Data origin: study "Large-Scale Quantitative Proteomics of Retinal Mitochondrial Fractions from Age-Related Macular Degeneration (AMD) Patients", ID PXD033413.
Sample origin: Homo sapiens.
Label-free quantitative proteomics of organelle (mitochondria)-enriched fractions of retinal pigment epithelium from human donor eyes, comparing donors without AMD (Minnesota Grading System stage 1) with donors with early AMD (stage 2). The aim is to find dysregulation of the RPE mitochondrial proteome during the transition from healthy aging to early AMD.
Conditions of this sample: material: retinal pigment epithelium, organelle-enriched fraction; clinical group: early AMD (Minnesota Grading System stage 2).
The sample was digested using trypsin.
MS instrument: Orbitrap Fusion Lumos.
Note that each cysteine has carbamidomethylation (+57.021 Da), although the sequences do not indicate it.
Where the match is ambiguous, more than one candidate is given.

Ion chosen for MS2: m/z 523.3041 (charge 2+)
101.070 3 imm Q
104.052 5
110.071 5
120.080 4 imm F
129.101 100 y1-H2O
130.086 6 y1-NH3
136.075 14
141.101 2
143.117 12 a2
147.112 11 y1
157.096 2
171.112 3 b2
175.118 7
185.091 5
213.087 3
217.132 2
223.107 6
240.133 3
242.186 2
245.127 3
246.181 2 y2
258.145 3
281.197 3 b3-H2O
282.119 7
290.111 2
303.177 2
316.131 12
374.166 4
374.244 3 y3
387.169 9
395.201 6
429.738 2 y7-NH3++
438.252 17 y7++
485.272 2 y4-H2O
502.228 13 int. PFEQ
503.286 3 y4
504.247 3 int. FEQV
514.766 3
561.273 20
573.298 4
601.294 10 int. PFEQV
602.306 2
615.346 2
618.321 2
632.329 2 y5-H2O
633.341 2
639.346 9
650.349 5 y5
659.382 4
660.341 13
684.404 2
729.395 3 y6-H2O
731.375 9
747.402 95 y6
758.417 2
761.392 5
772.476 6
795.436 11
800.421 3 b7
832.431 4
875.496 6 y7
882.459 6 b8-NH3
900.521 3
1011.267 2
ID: GLKPFEQVK (firm, 99%)
Formula: C49H80N12O13
Share of listed intensity explained: 60%
Cleavages seen: 7 of 8
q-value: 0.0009
Taxon: Homo sapiens
Peptide ends: one end was not made by the enzyme